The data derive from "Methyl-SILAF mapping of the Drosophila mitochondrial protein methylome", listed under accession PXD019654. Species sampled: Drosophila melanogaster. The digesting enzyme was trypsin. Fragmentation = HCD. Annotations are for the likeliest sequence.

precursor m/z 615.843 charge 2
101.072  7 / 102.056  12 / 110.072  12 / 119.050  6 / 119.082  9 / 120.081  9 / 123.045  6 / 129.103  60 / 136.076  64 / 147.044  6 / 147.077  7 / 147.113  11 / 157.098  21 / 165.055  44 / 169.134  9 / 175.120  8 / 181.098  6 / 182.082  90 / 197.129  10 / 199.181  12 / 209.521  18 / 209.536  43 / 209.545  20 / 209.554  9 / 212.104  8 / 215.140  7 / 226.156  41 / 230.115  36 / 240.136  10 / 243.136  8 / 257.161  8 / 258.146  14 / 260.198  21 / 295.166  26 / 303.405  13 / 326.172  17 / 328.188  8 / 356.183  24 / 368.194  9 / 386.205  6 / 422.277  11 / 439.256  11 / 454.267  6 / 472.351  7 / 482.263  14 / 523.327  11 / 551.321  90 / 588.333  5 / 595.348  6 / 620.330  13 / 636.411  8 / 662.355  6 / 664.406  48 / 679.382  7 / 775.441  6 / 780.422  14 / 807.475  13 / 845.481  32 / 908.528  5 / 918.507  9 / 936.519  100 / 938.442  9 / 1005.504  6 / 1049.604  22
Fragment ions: y1 (182.082), y2 (295.166), y5 (620.330), y7 (845.481), b2 (157.098), b3 (258.146), b4 (386.205), b8 (807.475), b9 (936.519), b10 (1049.604), b3-H2O (240.136), b4-H2O (368.194), b9-H2O (918.507), a2 (129.103), a9 (908.528), int(PV-CO) (169.134), int(PV) (197.129), int(TQ-H2O) (212.104), int(EI-CO) (215.140), int(PK) (226.156), int(TQ) (230.115), int(EI) (243.136), int(PVE) (326.172), int(PKPV) (422.277), int(PVEI) (439.256), int(KPVE) (454.267), int(PKPVE) (551.321), int(PKPVEI) (664.406), immonium Q (101.072), immonium E (102.056), immonium Y (136.076)
Suggested sequence: GVTQPKPVEIY
Probability correct: 99%
Other candidates: n/a
Chemical formula: C57H91N13O17 | Calculated mass: 1229.6656 Da | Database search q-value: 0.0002 | From protein: Mitochondrial ribosomal protein S34 (mRpS34, Q9VV39) | Position in protein: 78-88 | Organism: Drosophila melanogaster | Neutral mass: 1229.671 Da | Order not shown by the fragments: G1-V2, P5-K6, P7-V8